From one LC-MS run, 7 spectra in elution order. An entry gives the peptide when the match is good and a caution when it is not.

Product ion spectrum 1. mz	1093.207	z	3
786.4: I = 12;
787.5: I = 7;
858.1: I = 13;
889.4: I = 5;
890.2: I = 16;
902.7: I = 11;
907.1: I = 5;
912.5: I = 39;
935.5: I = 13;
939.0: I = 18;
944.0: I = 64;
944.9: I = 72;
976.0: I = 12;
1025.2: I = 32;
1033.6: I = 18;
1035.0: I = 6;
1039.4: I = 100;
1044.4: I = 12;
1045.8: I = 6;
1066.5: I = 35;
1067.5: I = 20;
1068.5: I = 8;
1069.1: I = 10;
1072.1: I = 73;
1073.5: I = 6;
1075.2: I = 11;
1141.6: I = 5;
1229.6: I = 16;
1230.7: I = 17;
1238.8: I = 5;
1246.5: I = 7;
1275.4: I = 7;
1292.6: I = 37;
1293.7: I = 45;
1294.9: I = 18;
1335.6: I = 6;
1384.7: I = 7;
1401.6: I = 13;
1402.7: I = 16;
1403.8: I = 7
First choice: [+229.1629]-GLLASDLNTDGDM[+15.9949]RVT[+79.9663]PEPGAGPTQ[+0.9840]GLLR
How sure: 60%
Close rivals: [+229.1629]-GLLASDLNTDGDM[+15.9949]RVT[+79.9663]PEPGAGPTQGLLR with an M+1 precursor, probability 30%
The 1 Da shift has two readings: isotope or deamidation.
From protein: Transcriptional repressor p66-alpha (GATAD2A, Q86YP4)
Protein positions: 34-62
Species: Homo sapiens
Fragment matches for the leading candidate:
786.4: I = 12 b6+;
787.5: I = 7 n/a;
858.1: I = 13 n/a;
889.4: I = 5 n/a;
890.2: I = 16 n/a;
902.7: I = 11 b15++;
907.1: I = 5 n/a;
912.5: I = 39 n/a;
935.5: I = 13 n/a;
939.0: I = 18 y17++;
944.0: I = 64 b16-H3PO4++;
944.9: I = 72 n/a;
976.0: I = 12 y19-H3PO4++;
1025.2: I = 32 y19++;
1033.6: I = 18 y20-H3PO4++;
1035.0: I = 6 n/a;
1039.4: I = 100 n/a;
1044.4: I = 12 n/a;
1045.8: I = 6 n/a;
1066.5: I = 35 n/a;
1067.5: I = 20 y11+;
1068.5: I = 8 y11+ iso1;
1069.1: I = 10 n/a;
1072.1: I = 73 n/a;
1073.5: I = 6 y20-H2O++;
1075.2: I = 11 n/a;
1141.6: I = 5 n/a;
1229.6: I = 16 b10+;
1230.7: I = 17 n/a;
1238.8: I = 5 n/a;
1246.5: I = 7 n/a;
1275.4: I = 7 n/a;
1292.6: I = 37 n/a;
1293.7: I = 45 y13+;
1294.9: I = 18 y13+ iso1;
1335.6: I = 6 n/a;
1384.7: I = 7 b12-NH3+;
1401.6: I = 13 b12+;
1402.7: I = 16 n/a;
1403.8: I = 7 n/a

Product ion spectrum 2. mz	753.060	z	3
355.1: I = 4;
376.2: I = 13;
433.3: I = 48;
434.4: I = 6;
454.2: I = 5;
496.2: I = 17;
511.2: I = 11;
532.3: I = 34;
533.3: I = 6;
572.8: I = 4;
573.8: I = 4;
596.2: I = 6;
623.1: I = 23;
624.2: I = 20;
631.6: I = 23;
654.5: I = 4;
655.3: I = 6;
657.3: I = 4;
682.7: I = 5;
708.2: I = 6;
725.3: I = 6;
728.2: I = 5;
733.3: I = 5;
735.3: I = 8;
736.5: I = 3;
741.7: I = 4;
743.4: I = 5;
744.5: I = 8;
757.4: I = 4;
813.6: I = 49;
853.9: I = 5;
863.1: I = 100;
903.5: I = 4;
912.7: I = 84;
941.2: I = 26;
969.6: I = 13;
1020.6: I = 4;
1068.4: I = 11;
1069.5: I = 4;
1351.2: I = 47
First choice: [+229.1629]-SAT[+79.9663]DADVVNSGWLVVGK[+229.1629] with an M+1 precursor
How sure: 65%
Close rivals: [+229.1629]-S[+79.9663]ATDADVVNSGWLVVGK[+229.1629] with an M+1 precursor, probability 30%
Positional isomers that this scan does not fully resolve.
From protein: Golgi-specific brefeldin A-resistance guanine nucleotide exchange factor 1 (GBF1, Q92538)
Protein positions: 1336-1352
Species: Homo sapiens
Fragment matches for the leading candidate:
355.1: I = 4 n/a;
376.2: I = 13 y1+;
433.3: I = 48 y2+;
434.4: I = 6 y2+ iso1;
454.2: I = 5 n/a;
496.2: I = 17 n/a;
511.2: I = 11 n/a;
532.3: I = 34 y3+;
533.3: I = 6 y3+ iso1;
572.8: I = 4 n/a;
573.8: I = 4 n/a;
596.2: I = 6 n/a;
623.1: I = 23 n/a;
624.2: I = 20 n/a;
631.6: I = 23 n/a;
654.5: I = 4 n/a;
655.3: I = 6 n/a;
657.3: I = 4 b5-H3PO4+;
682.7: I = 5 n/a;
708.2: I = 6 n/a;
725.3: I = 6 n/a;
728.2: I = 5 n/a;
733.3: I = 5 n/a;
735.3: I = 8 n/a;
736.5: I = 3 n/a;
741.7: I = 4 n/a;
743.4: I = 5 n/a;
744.5: I = 8 y5+;
757.4: I = 4 n/a;
813.6: I = 49 b13++;
853.9: I = 5 b14-H2O++;
863.1: I = 100 b14++;
903.5: I = 4 b15-H2O++;
912.7: I = 84 b15++;
941.2: I = 26 b16++;
969.6: I = 13 y7-H2O+;
1020.6: I = 4 n/a;
1068.4: I = 11 b8+;
1069.5: I = 4 b8+ iso1;
1351.2: I = 47 n/a

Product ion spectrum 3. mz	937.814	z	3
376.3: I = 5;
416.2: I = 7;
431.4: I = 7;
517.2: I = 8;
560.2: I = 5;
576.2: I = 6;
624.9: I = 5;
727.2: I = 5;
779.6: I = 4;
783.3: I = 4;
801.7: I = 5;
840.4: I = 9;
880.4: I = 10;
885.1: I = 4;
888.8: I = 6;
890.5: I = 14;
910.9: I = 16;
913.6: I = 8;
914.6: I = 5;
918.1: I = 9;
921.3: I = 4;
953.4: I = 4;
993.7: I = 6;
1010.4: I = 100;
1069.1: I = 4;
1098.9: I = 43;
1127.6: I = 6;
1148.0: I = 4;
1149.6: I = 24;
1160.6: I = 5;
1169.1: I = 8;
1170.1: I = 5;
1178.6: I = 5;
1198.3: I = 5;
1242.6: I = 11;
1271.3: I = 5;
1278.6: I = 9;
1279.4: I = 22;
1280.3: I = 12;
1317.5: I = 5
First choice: [+229.1629]-WTPILISNAAVS[+79.9663]EEEREAEK[+229.1629] with an M+1 precursor
How sure: 55%
Close rivals: [+229.1629]-WTPILIS[+79.9663]NAAVSEEEREAEK[+229.1629] with an M+1 precursor, probability 40%
Positional isomers that this scan does not fully resolve.
From protein: Histone acetyltransferase KAT6B (KAT6B, Q8WYB5)
Protein positions: 987-1006
Species: Homo sapiens
Fragment matches for the leading candidate:
376.3: I = 5 y1+;
416.2: I = 7 b1+;
431.4: I = 7 y5++;
517.2: I = 8 b2+;
560.2: I = 5 y7++;
576.2: I = 6 y3+;
624.9: I = 5 n/a;
727.2: I = 5 n/a;
779.6: I = 4 n/a;
783.3: I = 4 n/a;
801.7: I = 5 n/a;
840.4: I = 9 b5+;
880.4: I = 10 y14-H3PO4++;
885.1: I = 4 n/a;
888.8: I = 6 n/a;
890.5: I = 14 n/a;
910.9: I = 16 b14++;
913.6: I = 8 n/a;
914.6: I = 5 n/a;
918.1: I = 9 n/a;
921.3: I = 4 n/a;
953.4: I = 4 n/a;
993.7: I = 6 y16-H3PO4++;
1010.4: I = 100 n/a;
1069.1: I = 4 b17-H3PO4++;
1098.9: I = 43 y17++;
1127.6: I = 6 n/a;
1148.0: I = 4 n/a;
1149.6: I = 24 y19-H3PO4++;
1160.6: I = 5 n/a;
1169.1: I = 8 b19-H3PO4++;
1170.1: I = 5 n/a;
1178.6: I = 5 n/a;
1198.3: I = 5 y19++;
1242.6: I = 11 n/a;
1271.3: I = 5 n/a;
1278.6: I = 9 b10-H2O+;
1279.4: I = 22 n/a;
1280.3: I = 12 n/a;
1317.5: I = 5 y9-H3PO4+

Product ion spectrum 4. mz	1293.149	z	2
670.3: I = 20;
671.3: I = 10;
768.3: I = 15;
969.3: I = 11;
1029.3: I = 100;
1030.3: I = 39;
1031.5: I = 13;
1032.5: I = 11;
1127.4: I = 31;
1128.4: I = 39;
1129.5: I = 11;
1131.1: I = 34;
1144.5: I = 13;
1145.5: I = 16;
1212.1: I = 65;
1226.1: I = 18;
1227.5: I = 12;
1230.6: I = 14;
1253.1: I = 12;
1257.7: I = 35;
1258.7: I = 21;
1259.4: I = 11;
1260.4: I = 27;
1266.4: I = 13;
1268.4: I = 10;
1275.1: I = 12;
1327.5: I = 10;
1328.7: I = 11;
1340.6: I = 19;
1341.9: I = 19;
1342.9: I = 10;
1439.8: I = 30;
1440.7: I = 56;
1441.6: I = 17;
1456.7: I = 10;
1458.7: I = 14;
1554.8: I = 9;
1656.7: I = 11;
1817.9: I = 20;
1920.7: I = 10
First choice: [+229.1629]-HSLYTAELITVPFDSES[+79.9663]PIR with an M+1 precursor
How sure: 75%
Close rivals: [+229.1629]-HSLYTAELITVPFDS[+79.9663]ESPIR with an M+1 precursor, probability 15%
Positional isomers that this scan does not fully resolve.
From protein: ATPase family AAA domain-containing protein 5 (ATAD5, Q96QE3)
Protein positions: 637-656
Species: Homo sapiens
Fragment matches for the leading candidate:
670.3: I = 20 y6-H3PO4+;
671.3: I = 10 y6-H3PO4+ iso1;
768.3: I = 15 y6+;
969.3: I = 11 n/a;
1029.3: I = 100 y9-H3PO4+;
1030.3: I = 39 n/a;
1031.5: I = 13 n/a;
1032.5: I = 11 n/a;
1127.4: I = 31 y9+;
1128.4: I = 39 y10-H3PO4+;
1129.5: I = 11 y10-H3PO4+ iso1;
1131.1: I = 34 n/a;
1144.5: I = 13 b8+;
1145.5: I = 16 n/a;
1212.1: I = 65 n/a;
1226.1: I = 18 n/a;
1227.5: I = 12 n/a;
1230.6: I = 14 n/a;
1253.1: I = 12 n/a;
1257.7: I = 35 b9+;
1258.7: I = 21 b9+ iso1;
1259.4: I = 11 n/a;
1260.4: I = 27 n/a;
1266.4: I = 13 n/a;
1268.4: I = 10 n/a;
1275.1: I = 12 n/a;
1327.5: I = 10 y11+;
1328.7: I = 11 n/a;
1340.6: I = 19 b10-H2O+;
1341.9: I = 19 n/a;
1342.9: I = 10 n/a;
1439.8: I = 30 b11-H2O+;
1440.7: I = 56 y12+;
1441.6: I = 17 y12+ iso1;
1456.7: I = 10 n/a;
1458.7: I = 14 n/a;
1554.8: I = 9 b12+;
1656.7: I = 11 n/a;
1817.9: I = 20 n/a;
1920.7: I = 10 n/a

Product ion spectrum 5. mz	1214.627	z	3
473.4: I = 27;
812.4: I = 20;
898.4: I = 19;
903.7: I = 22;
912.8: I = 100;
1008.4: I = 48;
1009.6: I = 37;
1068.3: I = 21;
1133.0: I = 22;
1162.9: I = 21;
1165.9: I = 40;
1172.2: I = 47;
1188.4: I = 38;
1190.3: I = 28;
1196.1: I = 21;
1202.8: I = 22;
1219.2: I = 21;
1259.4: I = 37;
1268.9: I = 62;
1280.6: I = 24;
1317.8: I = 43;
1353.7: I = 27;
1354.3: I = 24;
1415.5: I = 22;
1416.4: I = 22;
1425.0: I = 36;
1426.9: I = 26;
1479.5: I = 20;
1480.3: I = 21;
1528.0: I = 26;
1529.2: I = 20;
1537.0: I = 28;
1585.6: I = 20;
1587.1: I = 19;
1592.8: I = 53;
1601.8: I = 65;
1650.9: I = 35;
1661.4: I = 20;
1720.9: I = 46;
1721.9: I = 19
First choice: [+229.1629]-LPEQPVDVPSEIADS[+79.9663]SMTRPQELPELPK[+229.1629] with an M+1 precursor
How sure: 15%
Close rivals: [+229.1629]-LPEQPVDVPSEIADSS[+79.9663]MTRPQELPELPK[+229.1629] with an M+1 precursor, probability 10%; [+229.1629]-LPEQPVDVPSEIADSS[+79.9663]MTRPQ[+0.9840]ELPELPK[+229.1629], probability 10%; [+229.1629]-LPEQPVDVPSEIADSSMT[+79.9663]RPQELPELPK[+229.1629] with an M+1 precursor, probability 5%
Fragment matches for the leading candidate:
473.4: I = 27 y2+;
812.4: I = 20 y5+;
898.4: I = 19 n/a;
903.7: I = 22 n/a;
912.8: I = 100 y14-H3PO4++;
1008.4: I = 48 b7+;
1009.6: I = 37 b7+ iso1;
1068.3: I = 21 y26+++;
1133.0: I = 22 b19-H3PO4++;
1162.9: I = 21 n/a;
1165.9: I = 40 n/a;
1172.2: I = 47 n/a;
1188.4: I = 38 n/a;
1190.3: I = 28 n/a;
1196.1: I = 21 n/a;
1202.8: I = 22 n/a;
1219.2: I = 21 y19++;
1259.4: I = 37 n/a;
1268.9: I = 62 n/a;
1280.6: I = 24 n/a;
1317.8: I = 43 n/a;
1353.7: I = 27 n/a;
1354.3: I = 24 n/a;
1415.5: I = 22 b23++ or y23-H2O++;
1416.4: I = 22 n/a;
1425.0: I = 36 n/a;
1426.9: I = 26 n/a;
1479.5: I = 20 b25-H3PO4++;
1480.3: I = 21 n/a;
1528.0: I = 26 y25-H2O++ or b25++;
1529.2: I = 20 n/a;
1537.0: I = 28 y11+ or y25++;
1585.6: I = 20 n/a;
1587.1: I = 19 n/a;
1592.8: I = 53 n/a;
1601.8: I = 65 n/a;
1650.9: I = 35 y12-NH3+;
1661.4: I = 20 n/a;
1720.9: I = 46 n/a;
1721.9: I = 19 n/a

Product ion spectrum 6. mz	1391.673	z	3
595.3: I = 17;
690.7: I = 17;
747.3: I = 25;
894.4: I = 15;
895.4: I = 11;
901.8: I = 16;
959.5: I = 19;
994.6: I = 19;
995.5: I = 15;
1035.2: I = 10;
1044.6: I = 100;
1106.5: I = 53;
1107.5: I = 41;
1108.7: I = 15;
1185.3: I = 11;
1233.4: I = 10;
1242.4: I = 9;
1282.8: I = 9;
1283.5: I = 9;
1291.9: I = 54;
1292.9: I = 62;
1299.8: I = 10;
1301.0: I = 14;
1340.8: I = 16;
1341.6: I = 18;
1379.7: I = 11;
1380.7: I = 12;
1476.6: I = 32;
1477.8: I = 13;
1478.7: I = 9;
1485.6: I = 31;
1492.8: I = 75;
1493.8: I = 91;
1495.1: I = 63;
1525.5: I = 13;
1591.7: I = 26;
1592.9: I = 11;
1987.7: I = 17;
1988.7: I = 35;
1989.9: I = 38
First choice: [+229.1629]-GTN[+0.9840]VMVTHYFLPPDDAVPS[+79.9663]DDDLGTVPDYNQLK[+229.1629]
How sure: 75%
Close rivals: [+229.1629]-GTNVMVTHYFLPPDDAVPS[+79.9663]DDDLGTVPDYN[+0.9840]QLK[+229.1629], probability 10%; [+229.1629]-GTNVMVTHYFLPPDDAVPS[+79.9663]DDDLGTVPDYNQLK[+229.1629] with an M+1 precursor, probability 5%
The 1 Da shift has two readings: isotope or deamidation.
From protein: Host cell factor 1 (HCFC1, P51610)
Protein positions: 1820-1852
Species: Homo sapiens
Fragment matches for the leading candidate:
595.3: I = 17 n/a;
690.7: I = 17 b10++;
747.3: I = 25 b11++;
894.4: I = 15 y5+;
895.4: I = 11 n/a;
901.8: I = 16 b14++;
959.5: I = 19 b15++;
994.6: I = 19 n/a;
995.5: I = 15 n/a;
1035.2: I = 10 n/a;
1044.6: I = 100 b17++;
1106.5: I = 53 y7+;
1107.5: I = 41 y7+ iso1;
1108.7: I = 15 n/a;
1185.3: I = 11 b20-H3PO4++ or y29-H2O+++;
1233.4: I = 10 b9+;
1242.4: I = 9 b21-H3PO4++;
1282.8: I = 9 n/a;
1283.5: I = 9 n/a;
1291.9: I = 54 y21++ or b21++;
1292.9: I = 62 n/a;
1299.8: I = 10 b22-H3PO4++;
1301.0: I = 14 n/a;
1340.8: I = 16 y22++;
1341.6: I = 18 n/a;
1379.7: I = 11 n/a;
1380.7: I = 12 b10+;
1476.6: I = 32 y11+;
1477.8: I = 13 n/a;
1478.7: I = 9 n/a;
1485.6: I = 31 b26-H3PO4++;
1492.8: I = 75 n/a;
1493.8: I = 91 b11+;
1495.1: I = 63 n/a;
1525.5: I = 13 b26-NH3++ or b26-H2O++;
1591.7: I = 26 y12+;
1592.9: I = 11 n/a;
1987.7: I = 17 y16-H3PO4+;
1988.7: I = 35 y15+;
1989.9: I = 38 y15+ iso1

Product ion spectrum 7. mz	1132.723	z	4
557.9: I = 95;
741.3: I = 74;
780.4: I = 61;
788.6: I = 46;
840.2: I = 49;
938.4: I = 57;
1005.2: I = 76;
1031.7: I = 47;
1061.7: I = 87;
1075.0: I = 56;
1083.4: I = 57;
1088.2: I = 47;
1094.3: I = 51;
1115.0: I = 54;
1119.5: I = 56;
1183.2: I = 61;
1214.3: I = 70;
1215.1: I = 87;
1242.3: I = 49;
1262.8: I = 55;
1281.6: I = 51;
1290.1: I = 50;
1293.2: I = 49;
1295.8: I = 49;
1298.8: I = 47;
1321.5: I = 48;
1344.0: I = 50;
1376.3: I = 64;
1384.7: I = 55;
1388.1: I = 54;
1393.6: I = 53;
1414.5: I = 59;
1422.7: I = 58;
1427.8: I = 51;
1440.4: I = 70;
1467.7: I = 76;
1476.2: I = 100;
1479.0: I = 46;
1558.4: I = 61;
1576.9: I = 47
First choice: [+229.1629]-QLGDFFGMSNSYAEC[+57.0215]YPATMDDMAVDS[+79.9663]DEEVDYSK[+229.1629] with an M+2 precursor
How sure: 15%
Close rivals: [+229.1629]-QLGDFFGMSNS[+79.9663]YAEC[+57.0215]YPATMDDMAVDSDEEVDYSK[+229.1629] with an M+2 precursor, probability 10%; [+229.1629]-QLGDFFGMS[+79.9663]NSYAEC[+57.0215]YPATMDDMAVDSDEEVDYSK[+229.1629] with an M+2 precursor, probability 10%; [+229.1629]-QLGDFFGMSNSYAEC[+57.0215]YPAT[+79.9663]MDDMAVDSDEEVDYSK[+229.1629] with an M+2 precursor, probability 5%
Positional isomers that this scan does not fully resolve.
Fragment matches for the leading candidate:
557.9: I = 95 n/a;
741.3: I = 74 y4+;
780.4: I = 61 n/a;
788.6: I = 46 n/a;
840.2: I = 49 y5+;
938.4: I = 57 n/a;
1005.2: I = 76 n/a;
1031.7: I = 47 n/a;
1061.7: I = 87 n/a;
1075.0: I = 56 n/a;
1083.4: I = 57 n/a;
1088.2: I = 47 n/a;
1094.3: I = 51 n/a;
1115.0: I = 54 n/a;
1119.5: I = 56 n/a;
1183.2: I = 61 n/a;
1214.3: I = 70 y19++;
1215.1: I = 87 n/a;
1242.3: I = 49 n/a;
1262.8: I = 55 n/a;
1281.6: I = 51 n/a;
1290.1: I = 50 n/a;
1293.2: I = 49 n/a;
1295.8: I = 49 y20++;
1298.8: I = 47 n/a;
1321.5: I = 48 n/a;
1344.0: I = 50 n/a;
1376.3: I = 64 n/a;
1384.7: I = 55 n/a;
1388.1: I = 54 n/a;
1393.6: I = 53 n/a;
1414.5: I = 59 n/a;
1422.7: I = 58 n/a;
1427.8: I = 51 n/a;
1440.4: I = 70 y22++;
1467.7: I = 76 n/a;
1476.2: I = 100 n/a;
1479.0: I = 46 n/a;
1558.4: I = 61 n/a;
1576.9: I = 47 b12+

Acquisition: The analysed material came from Homo sapiens. The study examines how short (3 h) amino acid withdrawal remodels the phosphoproteome of cytosolic and nuclear fractions of HEK293T cells. Fractionated samples from fed and starved cells were combined by TMT labelling, enriched for phosphopeptides and split into high-pH fractions. Recorded for this sample: strain: HEK293T; material: cells; extract: phosphopeptide enrichment (Fe-NTA); fraction: 6. Digestion: trypsin. Spectra were acquired by CID fragmentation; the instrument was Orbitrap Fusion Lumos. Fragment m/z values are accurate only to about 0.5.